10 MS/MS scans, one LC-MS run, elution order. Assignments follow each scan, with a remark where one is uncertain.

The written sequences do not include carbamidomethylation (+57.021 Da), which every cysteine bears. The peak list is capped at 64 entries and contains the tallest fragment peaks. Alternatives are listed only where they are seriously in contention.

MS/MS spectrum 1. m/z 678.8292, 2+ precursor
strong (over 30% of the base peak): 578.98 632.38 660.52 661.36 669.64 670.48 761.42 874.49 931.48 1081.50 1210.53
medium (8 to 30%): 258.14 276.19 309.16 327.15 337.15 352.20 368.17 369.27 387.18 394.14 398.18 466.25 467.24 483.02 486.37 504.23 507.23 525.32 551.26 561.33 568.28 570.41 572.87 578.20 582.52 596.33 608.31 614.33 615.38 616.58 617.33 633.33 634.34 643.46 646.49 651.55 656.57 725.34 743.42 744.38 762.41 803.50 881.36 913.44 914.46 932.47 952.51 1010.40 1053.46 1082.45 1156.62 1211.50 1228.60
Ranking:
- AED[Dehydrated]GAGLEAREEK 0.85
Modified residues: dehydration on D3
Chemical formula: C55H89N17O23
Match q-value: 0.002
Measured neutral mass: 1355.644 Da
Residues whose order the peaks leave open: D3-A5
Assignments: 276.19 [y2], 561.33 [y4], 632.38 [y5], 761.42 [y6], 874.49 [y7], 931.48 [y8], 466.25 [y8^2], 1156.62 [y11], 578.98 [y11^2], 643.46 [y12^2], 596.33 [b7], 725.34 [b8], 952.51 [b10], 1081.50 [b11], 1210.53 [b12], 258.14 [y2-18], 387.18 [y3-18], 614.33 [y5-18], 743.42 [y6-18], 337.15 [b4-18], 578.20 [b7-18], 327.15 [a4], 398.18 [a5], 568.28 [a7], 669.64 [p-18^2], 633.33 [y5 iso1], 762.41 [y6 iso1], 932.47 [y8 iso1], 1082.45 [b11 iso1], 1211.50 [b12 iso1]

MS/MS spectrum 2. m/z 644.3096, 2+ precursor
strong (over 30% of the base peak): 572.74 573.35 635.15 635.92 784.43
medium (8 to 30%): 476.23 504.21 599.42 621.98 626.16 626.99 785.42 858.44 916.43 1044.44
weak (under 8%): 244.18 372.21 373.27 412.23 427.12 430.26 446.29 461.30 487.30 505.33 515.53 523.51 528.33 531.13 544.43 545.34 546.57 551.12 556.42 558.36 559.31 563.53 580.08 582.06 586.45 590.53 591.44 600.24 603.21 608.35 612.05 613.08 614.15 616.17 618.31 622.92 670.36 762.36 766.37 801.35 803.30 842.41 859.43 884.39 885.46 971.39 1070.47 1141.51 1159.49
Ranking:
- ES[Dehydrated]PAHPEADGAPK 0.75
- E[Dehydrated]SPAHPEADGAPK 0.15
These differ only in where the modification sits.
Measured neutral mass: 1286.605 Da
Assignments (best match): 244.18 [y2], 372.21 [y4], 487.30 [y5], 558.36 [y6], 784.43 [y8], 461.30 [y9^2], 545.34 [y11^2], 504.21 [b5], 801.35 [b8], 916.43 [b9], 1044.44 [b11], 670.36 [y7-17], 766.37 [y8-18], 476.23 [a5], 635.15 [p-18^2], 505.33 [b5 iso1], 785.42 [y8 iso1]

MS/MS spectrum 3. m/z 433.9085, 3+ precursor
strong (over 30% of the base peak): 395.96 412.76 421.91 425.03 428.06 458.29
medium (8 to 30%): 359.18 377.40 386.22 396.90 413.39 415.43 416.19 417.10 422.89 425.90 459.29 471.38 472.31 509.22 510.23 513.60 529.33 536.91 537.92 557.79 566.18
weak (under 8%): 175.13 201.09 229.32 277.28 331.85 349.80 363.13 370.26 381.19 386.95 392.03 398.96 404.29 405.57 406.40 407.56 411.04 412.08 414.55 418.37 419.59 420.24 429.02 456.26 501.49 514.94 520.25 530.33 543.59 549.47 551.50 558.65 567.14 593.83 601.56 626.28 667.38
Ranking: unassigned
Measured neutral mass: 1298.704 Da

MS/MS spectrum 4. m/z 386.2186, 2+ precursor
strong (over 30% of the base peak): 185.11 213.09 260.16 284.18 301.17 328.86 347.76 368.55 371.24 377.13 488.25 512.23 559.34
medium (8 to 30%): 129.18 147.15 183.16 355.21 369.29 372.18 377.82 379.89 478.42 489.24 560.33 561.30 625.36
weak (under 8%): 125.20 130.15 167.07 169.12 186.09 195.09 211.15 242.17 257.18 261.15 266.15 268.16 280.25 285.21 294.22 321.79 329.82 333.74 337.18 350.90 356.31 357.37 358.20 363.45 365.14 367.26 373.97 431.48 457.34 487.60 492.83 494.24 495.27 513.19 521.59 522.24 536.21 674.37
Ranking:
- DPAVELK 0.75
- DPALDLK 0.20
The fragments do not clearly separate these candidates.
Measured neutral mass: 770.423 Da
Assignments (best match): 147.15 [y1], 260.16 [y2], 488.25 [y4], 559.34 [y5], 328.86 [y6^2], 213.09 [b2], 284.18 [b3], 512.23 [b5], 625.36 [b6], 129.18 [y1-18], 242.17 [y2-18], 195.09 [b2-18], 266.15 [b3-18], 365.14 [b4-18], 494.24 [b5-18], 185.11 [a2], 355.21 [a4], 377.13 [p-18^2], 489.24 [y4 iso1], 513.19 [b5 iso1], 560.33 [y5 iso1]

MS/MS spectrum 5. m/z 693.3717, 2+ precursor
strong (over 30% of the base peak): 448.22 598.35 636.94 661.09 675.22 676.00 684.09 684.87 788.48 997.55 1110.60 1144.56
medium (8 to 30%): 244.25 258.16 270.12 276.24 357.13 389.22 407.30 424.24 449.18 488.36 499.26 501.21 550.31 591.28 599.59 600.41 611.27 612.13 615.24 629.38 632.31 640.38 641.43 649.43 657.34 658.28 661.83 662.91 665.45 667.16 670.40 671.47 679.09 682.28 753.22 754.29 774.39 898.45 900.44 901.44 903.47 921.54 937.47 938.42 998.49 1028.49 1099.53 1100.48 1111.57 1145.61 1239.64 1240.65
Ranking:
- LKDS[Dehydrated]GDVSNVIEK 0.45
- LKDSGD[Dehydrated]VSNVIEK 0.30
- LKD[Dehydrated]SGDVSNVIEK 0.10
These differ only in where the modification sits.
Measured neutral mass: 1384.729 Da
Assignments (best match): 276.24 [y2], 389.22 [y3], 488.36 [y4], 788.48 [y7], 903.47 [y8], 1144.56 [y11], 636.94 [y12^2], 357.13 [b3], 598.35 [b6], 898.45 [b9], 997.55 [b10], 1110.60 [b11], 1239.64 [b12], 258.16 [y2-18], 684.09 [p-18^2], 998.49 [b10 iso1], 1111.57 [b11 iso1], 1145.61 [y11 iso1], 1240.65 [b12 iso1]

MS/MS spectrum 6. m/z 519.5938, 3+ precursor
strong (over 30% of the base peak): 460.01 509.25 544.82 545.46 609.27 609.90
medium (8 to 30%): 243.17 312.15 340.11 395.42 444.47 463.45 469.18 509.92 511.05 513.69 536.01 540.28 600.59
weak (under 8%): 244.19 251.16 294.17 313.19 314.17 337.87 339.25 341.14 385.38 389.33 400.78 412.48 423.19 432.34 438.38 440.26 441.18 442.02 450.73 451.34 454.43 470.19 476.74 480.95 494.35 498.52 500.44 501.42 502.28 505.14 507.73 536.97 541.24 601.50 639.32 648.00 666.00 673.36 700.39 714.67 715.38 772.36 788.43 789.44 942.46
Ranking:
- ED[Dehydrated]LEAVEDRENKK 0.70
- E[Dehydrated]DLEAVEDRENKK 0.15
These differ only in where the modification sits.
Measured neutral mass: 1555.760 Da
Assignments (best match): 395.42 [y6^2], 460.01 [y7^2], 509.25 [y8^2], 544.82 [y9^2], 609.27 [y10^2], 666.00 [y11^2], 444.47 [y11^3], 340.11 [b3], 469.18 [b4], 540.28 [b5], 639.32 [b6], 536.01 [y9-18^2], 312.15 [a3], 513.69 [p-18^3], 470.19 [b4 iso1], 541.24 [b5 iso1]

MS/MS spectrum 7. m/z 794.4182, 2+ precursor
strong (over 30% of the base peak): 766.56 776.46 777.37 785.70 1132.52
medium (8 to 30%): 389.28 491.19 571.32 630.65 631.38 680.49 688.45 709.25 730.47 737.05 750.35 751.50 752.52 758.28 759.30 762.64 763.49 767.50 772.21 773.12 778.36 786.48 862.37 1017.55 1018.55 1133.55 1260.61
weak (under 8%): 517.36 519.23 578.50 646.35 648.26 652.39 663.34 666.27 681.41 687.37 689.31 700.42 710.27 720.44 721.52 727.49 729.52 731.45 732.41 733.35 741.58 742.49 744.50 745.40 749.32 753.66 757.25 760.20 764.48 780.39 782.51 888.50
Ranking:
- DLVKN[Deamidated]EELEIQEK 0.99
Modified residues: deamidation on N5
Chemical formula: C68H114N16O27
Measured neutral mass: 1586.822 Da
Residues whose order the peaks leave open: E7-L8, I10-K13
Assignments: 517.36 [y4], 646.35 [y5], 888.50 [y7], 1017.55 [y8], 1132.52 [y9], 1260.61 [y10], 680.49 [y11^2], 737.05 [y12^2], 571.32 [b5], 700.42 [b6], 785.70 [p-18^2], 1018.55 [y8 iso1], 1133.55 [y9 iso1]

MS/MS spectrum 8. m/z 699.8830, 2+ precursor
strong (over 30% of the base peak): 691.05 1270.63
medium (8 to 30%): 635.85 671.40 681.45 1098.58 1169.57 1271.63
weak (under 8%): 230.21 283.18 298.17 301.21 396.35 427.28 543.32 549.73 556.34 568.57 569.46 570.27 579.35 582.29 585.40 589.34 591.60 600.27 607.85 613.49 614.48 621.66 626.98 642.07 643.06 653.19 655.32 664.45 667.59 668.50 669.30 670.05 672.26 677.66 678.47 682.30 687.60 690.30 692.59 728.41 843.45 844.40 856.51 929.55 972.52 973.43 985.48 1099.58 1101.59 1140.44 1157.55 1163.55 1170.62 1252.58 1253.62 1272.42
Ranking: unidentified
Measured neutral mass: 1397.751 Da

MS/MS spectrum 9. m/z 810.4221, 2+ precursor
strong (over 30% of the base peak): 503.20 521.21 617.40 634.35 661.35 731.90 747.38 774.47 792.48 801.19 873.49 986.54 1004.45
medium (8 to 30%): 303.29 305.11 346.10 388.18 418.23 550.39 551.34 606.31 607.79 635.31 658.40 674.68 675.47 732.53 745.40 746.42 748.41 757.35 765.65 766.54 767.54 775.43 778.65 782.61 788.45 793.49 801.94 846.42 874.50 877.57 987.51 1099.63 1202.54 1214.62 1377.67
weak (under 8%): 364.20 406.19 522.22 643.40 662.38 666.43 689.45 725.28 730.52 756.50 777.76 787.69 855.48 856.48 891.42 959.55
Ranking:
- [Acetyl]-DFTDLIVINEDRK 0.90
Modified residues: acetylation on the N-terminus
Chemical formula: C71H114N18O25
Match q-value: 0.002
Measured neutral mass: 1618.830 Da
Residues whose order the peaks leave open: N9-E10, R12-K13
Assignments: 303.29 [y2], 418.23 [y3], 661.35 [y5], 774.47 [y6], 873.49 [y7], 986.54 [y8], 1099.63 [y9], 550.39 [y9^2], 1214.62 [y10], 607.79 [y10^2], 658.40 [y11^2], 731.90 [y12^2], 305.11 [b2], 406.19 [b3], 521.21 [b4], 634.35 [b5], 747.38 [b6], 846.42 [b7], 959.55 [b8], 1202.54 [b10], 643.40 [y5-18], 756.50 [y6-18], 757.35 [y6-17], 855.48 [y7-18], 856.48 [y7-17], 388.18 [b3-18], 503.20 [b4-18], 606.31 [a5], 801.19 [p-18^2], 522.22 [b4 iso1], 635.31 [b5 iso1], 662.38 [y5 iso1], 748.41 [b6 iso1], 775.43 [y6 iso1], 874.50 [y7 iso1], 987.51 [y8 iso1]

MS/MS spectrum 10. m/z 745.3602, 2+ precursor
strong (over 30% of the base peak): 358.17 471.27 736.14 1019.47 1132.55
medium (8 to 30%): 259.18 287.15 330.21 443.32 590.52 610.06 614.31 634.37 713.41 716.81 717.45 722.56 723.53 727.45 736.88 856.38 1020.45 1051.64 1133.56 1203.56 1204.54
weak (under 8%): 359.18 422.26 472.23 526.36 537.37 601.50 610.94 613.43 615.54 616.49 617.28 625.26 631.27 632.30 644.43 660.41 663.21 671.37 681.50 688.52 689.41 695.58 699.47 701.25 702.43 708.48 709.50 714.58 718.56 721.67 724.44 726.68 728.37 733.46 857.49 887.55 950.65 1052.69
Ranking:
- [Delta:H(2)C(2)]-M[Oxidation]LAIYDGFDGFAK 0.85
Modified residues: an acetaldehyde adduct on the N-terminus and oxidation on M1
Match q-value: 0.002
Measured neutral mass: 1488.706 Da
Residues whose order the peaks leave open: M1-L2, D6-F8, G10-K13
Assignments: 422.26 [y4], 537.37 [y5], 856.38 [y8], 1019.47 [y9], 1132.55 [y10], 1203.56 [y11], 287.15 [b2], 358.17 [b3], 471.27 [b4], 634.37 [b5], 259.18 [a2], 330.21 [a3], 443.32 [a4], 736.14 [p-18^2], 359.18 [b3 iso1], 472.23 [b4 iso1], 857.49 [y8 iso1], 1020.45 [y9 iso1], 1133.56 [y10 iso1], 1204.54 [y11 iso1]

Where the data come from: Synthetic tryptic peptides representing human proteins were made in pools of about 1,000 peptides and measured by LC-MS/MS. Runs differ by peptide pool and by fragmentation method (HCD, CID, ETD, EThCD), to build a spectral library for deep-learning spectrum prediction. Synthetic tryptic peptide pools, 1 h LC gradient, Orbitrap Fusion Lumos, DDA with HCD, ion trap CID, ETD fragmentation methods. Fragmentation technique: CID. Fragment masses are of low resolution, good to about 0.5 m/z. Origin: chemical peptide synthesis.